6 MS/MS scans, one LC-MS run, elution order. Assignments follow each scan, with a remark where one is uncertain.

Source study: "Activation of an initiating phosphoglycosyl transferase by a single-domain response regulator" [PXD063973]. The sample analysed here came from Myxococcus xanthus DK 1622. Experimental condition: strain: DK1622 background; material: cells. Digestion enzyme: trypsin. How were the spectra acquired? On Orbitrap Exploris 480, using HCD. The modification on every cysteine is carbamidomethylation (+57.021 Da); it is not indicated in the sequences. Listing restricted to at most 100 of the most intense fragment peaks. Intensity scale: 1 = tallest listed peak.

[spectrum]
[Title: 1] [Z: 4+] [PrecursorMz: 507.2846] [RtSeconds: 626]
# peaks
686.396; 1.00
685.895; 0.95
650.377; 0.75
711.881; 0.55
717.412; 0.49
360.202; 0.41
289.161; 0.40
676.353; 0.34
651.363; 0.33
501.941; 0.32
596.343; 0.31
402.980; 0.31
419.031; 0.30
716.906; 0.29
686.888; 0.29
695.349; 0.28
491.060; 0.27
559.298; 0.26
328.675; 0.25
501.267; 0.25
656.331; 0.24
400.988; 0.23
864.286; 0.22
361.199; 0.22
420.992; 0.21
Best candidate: unidentified

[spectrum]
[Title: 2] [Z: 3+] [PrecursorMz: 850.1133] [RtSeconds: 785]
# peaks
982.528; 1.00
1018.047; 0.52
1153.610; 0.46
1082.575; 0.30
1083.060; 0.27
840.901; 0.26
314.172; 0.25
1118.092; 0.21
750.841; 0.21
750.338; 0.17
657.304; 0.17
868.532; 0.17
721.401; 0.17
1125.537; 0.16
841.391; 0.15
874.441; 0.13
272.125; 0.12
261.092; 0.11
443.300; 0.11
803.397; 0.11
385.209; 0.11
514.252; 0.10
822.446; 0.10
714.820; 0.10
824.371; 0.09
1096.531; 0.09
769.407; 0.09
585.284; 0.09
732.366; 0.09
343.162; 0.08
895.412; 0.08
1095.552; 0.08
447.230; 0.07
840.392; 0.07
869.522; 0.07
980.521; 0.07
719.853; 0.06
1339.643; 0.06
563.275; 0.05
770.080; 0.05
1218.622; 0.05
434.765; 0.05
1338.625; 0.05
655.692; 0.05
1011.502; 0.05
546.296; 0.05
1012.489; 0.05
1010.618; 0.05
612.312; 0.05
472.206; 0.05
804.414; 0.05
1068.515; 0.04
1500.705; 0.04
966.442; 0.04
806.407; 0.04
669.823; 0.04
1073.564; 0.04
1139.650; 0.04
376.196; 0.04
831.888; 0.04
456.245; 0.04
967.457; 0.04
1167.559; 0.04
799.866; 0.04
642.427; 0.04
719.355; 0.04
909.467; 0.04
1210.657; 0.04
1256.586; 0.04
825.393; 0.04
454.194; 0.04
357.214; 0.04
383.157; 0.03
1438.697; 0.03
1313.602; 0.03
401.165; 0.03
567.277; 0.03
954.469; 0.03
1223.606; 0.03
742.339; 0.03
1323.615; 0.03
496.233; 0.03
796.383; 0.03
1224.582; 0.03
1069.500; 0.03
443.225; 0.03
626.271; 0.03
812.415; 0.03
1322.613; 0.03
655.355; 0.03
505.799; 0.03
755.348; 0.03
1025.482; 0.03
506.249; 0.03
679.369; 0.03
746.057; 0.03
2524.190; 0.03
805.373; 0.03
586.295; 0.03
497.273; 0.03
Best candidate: none found

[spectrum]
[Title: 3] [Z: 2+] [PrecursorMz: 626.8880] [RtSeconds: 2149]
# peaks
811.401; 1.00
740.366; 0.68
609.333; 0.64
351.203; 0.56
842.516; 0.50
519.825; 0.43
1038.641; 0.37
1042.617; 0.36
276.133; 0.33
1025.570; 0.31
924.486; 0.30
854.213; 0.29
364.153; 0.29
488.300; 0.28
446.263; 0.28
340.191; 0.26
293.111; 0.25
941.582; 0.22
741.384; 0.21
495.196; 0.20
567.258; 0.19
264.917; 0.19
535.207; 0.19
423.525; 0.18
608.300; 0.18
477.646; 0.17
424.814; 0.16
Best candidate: LTPVLQLPIMK
Chance of being right: 0.80
Runners-up: anything else, probability 0.20
Interpreted peaks: y9++ 519.825, y7+ 842.516, y8+ 941.582, y9+ 1038.641

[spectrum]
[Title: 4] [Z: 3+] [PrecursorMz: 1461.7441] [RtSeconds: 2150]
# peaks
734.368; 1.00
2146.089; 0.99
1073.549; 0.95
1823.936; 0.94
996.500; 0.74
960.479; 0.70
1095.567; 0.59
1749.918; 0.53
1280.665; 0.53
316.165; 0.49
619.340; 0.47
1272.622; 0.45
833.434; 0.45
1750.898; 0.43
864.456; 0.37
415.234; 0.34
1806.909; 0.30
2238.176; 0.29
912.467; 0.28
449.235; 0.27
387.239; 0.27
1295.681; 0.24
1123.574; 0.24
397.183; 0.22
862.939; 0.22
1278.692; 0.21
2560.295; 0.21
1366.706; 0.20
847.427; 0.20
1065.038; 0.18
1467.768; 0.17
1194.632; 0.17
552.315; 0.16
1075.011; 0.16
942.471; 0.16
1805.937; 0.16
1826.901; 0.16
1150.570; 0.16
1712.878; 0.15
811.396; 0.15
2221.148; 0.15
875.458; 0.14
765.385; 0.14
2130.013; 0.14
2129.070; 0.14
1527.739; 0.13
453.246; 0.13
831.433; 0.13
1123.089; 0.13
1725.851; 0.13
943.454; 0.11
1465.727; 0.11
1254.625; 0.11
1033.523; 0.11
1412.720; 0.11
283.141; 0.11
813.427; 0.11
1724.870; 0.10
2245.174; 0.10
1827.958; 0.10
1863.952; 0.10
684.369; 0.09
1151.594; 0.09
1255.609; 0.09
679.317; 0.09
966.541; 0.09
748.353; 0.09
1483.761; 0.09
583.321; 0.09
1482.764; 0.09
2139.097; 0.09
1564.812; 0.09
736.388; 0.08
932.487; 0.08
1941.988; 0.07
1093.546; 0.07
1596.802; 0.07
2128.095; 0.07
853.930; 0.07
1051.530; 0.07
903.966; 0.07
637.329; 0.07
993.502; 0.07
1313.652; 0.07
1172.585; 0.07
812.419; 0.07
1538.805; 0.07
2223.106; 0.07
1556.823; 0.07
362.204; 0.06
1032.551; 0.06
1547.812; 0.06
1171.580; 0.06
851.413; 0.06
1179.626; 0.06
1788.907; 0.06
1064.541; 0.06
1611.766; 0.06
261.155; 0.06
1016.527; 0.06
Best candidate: unassigned

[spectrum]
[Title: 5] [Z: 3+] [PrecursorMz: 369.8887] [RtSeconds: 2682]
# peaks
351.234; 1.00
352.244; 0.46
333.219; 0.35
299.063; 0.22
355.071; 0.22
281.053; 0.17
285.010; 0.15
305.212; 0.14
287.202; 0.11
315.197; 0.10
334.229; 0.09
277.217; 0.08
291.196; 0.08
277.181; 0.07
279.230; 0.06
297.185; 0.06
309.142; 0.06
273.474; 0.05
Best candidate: no confident match

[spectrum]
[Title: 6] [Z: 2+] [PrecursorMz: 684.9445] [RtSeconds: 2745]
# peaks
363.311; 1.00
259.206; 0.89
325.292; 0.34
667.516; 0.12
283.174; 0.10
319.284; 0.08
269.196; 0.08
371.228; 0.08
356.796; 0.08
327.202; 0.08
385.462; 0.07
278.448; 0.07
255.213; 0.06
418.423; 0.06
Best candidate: unassigned